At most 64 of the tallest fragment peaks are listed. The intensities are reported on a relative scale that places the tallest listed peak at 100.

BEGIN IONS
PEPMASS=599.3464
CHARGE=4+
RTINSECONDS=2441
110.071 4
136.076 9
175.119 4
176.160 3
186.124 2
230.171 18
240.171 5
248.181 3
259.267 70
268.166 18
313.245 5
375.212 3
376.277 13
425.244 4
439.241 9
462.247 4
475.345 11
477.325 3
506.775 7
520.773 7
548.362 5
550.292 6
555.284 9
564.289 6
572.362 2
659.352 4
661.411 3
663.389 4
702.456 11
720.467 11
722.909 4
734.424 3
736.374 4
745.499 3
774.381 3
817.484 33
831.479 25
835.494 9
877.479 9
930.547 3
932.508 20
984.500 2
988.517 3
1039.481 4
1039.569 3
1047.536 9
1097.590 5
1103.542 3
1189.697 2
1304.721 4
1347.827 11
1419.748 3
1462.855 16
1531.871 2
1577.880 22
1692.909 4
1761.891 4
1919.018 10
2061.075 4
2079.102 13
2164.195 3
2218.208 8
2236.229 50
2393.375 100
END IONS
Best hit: [TMT6plex]-K[TMT6plex]DN[Deamidated]N[Deamidated]DIK[TMT6plex]SEADVK[TMT6plex] [99%]
Molecular formula: C92[13C]16H180N20[15N]4O35; Monoisotopic mass: 2393.3461 Da; Error: +4.3 ppm; Share of listed intensity explained: 28%; Backbone bonds with an ion: 8 of 12; Source protein: L-cystine-binding protein TcyA (tcyA, P42199); Location: 139-151; Residues the ladder does not order: K1-D2, I6-K7, S8-E9, A10-D11
Peak identities: 230.17 -> tag ion, 376.28 -> y1, 439.24 -> y6²⁺, 475.35 -> y2, 572.36 -> y3-H2O, 661.41 -> y4, 702.46 -> b2, 817.48 -> b3, 877.48 -> y6, 932.51 -> b4, 1047.54 -> b5, 1347.83 -> y8, 1462.86 -> y9, 1577.88 -> y10, 1692.91 -> y11

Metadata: The sample derives from Bacillus subtilis PY79. The sample: strain: PY79; material: mature spores; extract: high pH reversed-phase peptide fraction; fraction: 2. Proteins were subjected to digestion with trypsin. Spectra were acquired on Orbitrap Fusion.